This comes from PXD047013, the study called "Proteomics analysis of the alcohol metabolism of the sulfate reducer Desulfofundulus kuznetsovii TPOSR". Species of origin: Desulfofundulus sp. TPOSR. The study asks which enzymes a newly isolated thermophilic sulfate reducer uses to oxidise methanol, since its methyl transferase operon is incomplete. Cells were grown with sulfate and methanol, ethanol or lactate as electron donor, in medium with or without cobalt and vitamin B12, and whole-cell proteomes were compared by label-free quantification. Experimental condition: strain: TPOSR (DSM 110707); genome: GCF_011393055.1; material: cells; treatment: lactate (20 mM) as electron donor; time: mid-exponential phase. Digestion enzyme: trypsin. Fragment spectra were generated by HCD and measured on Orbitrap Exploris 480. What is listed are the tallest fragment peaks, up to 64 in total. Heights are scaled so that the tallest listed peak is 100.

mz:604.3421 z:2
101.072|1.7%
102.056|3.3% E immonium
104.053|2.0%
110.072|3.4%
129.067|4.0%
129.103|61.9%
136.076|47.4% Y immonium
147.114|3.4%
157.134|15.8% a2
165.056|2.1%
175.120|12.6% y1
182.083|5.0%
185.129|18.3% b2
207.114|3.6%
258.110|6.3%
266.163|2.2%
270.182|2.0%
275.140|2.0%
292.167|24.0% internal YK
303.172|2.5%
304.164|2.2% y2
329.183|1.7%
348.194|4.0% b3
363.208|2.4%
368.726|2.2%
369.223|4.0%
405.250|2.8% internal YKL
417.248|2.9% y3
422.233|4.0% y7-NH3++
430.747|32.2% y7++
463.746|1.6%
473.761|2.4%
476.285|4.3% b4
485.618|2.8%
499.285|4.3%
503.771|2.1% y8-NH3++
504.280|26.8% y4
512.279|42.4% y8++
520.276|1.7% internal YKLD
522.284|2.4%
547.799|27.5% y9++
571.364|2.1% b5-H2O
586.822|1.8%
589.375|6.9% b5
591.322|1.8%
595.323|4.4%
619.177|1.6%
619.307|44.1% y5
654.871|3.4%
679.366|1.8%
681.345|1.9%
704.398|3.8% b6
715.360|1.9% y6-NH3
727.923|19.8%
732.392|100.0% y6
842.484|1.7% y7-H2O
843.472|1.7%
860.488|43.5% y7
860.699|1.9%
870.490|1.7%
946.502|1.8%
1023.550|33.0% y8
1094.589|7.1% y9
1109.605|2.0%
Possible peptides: {"LAYKLDSIER": "99%"}
Chemical formula: C54H90N14O17 | Backbone bonds with an ion: 9 of 9 | Source protein: UPF0182 protein SAMN02745219_00897 (SAMN02745219_00897, A0A1M6DFG6) | Measured neutral mass: 1206.670 Da | Residues the ladder does not order: none